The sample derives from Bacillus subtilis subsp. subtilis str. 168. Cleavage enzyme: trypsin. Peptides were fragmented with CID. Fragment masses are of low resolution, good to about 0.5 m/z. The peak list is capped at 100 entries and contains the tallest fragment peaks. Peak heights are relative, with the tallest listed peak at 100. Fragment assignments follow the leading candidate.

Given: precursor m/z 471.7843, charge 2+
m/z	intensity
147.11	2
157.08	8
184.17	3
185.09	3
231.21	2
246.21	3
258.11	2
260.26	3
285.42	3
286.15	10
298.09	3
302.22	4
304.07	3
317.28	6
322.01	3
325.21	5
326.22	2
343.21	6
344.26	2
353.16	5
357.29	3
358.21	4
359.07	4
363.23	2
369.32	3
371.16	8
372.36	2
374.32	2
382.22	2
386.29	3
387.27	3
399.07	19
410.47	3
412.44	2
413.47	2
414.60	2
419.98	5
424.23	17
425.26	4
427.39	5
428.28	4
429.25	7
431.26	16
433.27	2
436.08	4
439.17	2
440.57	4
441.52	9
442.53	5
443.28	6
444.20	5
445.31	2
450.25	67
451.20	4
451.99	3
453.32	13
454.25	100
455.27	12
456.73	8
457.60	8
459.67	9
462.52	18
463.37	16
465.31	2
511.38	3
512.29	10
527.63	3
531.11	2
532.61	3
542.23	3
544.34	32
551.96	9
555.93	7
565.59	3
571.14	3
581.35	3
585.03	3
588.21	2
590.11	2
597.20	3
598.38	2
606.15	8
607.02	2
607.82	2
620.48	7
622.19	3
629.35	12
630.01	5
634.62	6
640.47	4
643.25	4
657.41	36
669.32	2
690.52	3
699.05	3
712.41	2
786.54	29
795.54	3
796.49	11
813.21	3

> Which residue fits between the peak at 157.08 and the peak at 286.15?
Gap 129.07: glutamate (E), residue mass 129.04.

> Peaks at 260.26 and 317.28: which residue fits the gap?
A residue mass of 57.02, that of glycine (G), matches the observed gap of 57.02.

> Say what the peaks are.
m/z 147.11: y(1)+
m/z 157.08: b(1)+
m/z 258.11: a(2)+
m/z 260.26: y(2)+
m/z 286.15: b(2)+
m/z 317.28: y(3)+
m/z 371.16: a(3)+
m/z 431.26: y(4)+
m/z 512.29: b(4)+
m/z 544.34: y(5)+
m/z 657.41: y(6)+
m/z 786.54: y(7)+
m/z 796.49: b(7)+

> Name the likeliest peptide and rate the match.
[Carbamyl]-LEIINGLK (0.90)

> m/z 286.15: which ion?
The peak at m/z 286.15 comes from b(2)+, that is, the first 2 residues (LE), charge 1+.

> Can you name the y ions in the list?
y1, y2, y3, y4, y5, y6 and y7.

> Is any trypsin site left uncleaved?
No site was missed.